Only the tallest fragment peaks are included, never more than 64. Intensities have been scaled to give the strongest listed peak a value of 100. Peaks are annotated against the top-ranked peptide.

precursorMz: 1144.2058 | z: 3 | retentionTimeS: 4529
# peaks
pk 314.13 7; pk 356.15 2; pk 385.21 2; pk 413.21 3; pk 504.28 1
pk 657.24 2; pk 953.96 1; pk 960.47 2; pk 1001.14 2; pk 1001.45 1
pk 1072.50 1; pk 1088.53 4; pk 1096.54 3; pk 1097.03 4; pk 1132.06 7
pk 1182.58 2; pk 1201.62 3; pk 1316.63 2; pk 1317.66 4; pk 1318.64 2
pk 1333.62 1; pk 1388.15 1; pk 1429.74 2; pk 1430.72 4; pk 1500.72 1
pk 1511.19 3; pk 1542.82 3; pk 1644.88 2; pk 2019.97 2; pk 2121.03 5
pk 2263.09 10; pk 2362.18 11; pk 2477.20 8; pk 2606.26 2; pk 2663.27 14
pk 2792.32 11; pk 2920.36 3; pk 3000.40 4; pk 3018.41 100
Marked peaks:
mz,ion
1088.53,y8+
953.96,y16++
2019.97,y17+ +I
2121.03,y18+ +T
1096.54,y19++ +A
2263.09,y20+ +A
1132.06,y20++
2362.18,y21+ +V
2477.20,y22+ +D
2606.26,y23+ +E
2663.27,y24+ +G
2792.32,y25+ +E
3018.41,y27+ +PE
314.13,b3+ +TDP
413.21,b4+ +V
1500.72,y12-H2O+
1388.15,y25-NH3++
3000.40,y27-H2O+
385.21,a4+
356.15,PEE internal
657.24,PEEGED internal
Sequence: TDPVPEEGEDVAATISATETLSEEEQEELRR (confidence 90%)
PTMs: none
Chemical formula: C141H228N38O61
Theoretical neutral mass: 3429.5907 Da
Error: +1.4 ppm
Bond coverage: 13 of 30
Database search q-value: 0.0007
Species: Homo sapiens
Observed mass: 3429.596 Da
Residues the ladder does not order: T1-P3, P5-E6, S16-E23, E24-R31

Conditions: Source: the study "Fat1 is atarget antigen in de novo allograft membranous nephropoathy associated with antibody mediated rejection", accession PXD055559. The material is from Homo sapiens. The sample: material: kidney allograft glomeruli (laser-microdissected, FFPE). Protease used: trypsin. Instrument used: Q Exactive.